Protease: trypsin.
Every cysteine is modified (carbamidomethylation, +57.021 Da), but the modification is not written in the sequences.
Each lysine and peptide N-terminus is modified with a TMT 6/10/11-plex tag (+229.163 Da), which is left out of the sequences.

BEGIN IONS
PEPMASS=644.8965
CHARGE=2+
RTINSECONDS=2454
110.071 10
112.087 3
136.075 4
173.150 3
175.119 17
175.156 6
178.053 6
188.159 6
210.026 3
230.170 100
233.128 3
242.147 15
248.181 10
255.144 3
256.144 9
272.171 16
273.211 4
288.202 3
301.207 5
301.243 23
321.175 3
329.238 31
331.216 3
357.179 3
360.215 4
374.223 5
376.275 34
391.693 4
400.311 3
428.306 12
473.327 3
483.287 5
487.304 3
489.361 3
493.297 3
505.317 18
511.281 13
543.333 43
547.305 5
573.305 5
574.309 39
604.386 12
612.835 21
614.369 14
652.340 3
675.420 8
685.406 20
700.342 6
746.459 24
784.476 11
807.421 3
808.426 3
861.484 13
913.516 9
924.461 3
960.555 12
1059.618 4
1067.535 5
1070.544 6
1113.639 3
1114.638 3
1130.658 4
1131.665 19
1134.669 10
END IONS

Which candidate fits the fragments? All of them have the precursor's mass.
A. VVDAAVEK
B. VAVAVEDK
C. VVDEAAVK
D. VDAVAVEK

Answer: A
In terms of matched b and y ions, the counts are 14 for A, 5 for B, 8 for C and 10 for D.

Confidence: 0.99
Peak identities:
intact tag: 230.170
a1: 301.243
b1: 329.238
y1: 376.275
a2: 400.311
b2: 428.306
y2-H2O: 487.304
y2: 505.317
b3: 543.333
y3: 604.386
b4: 614.369
y4: 675.420
b5: 685.406
y5: 746.459
b6: 784.476
y6: 861.484
b7: 913.516
y7: 960.555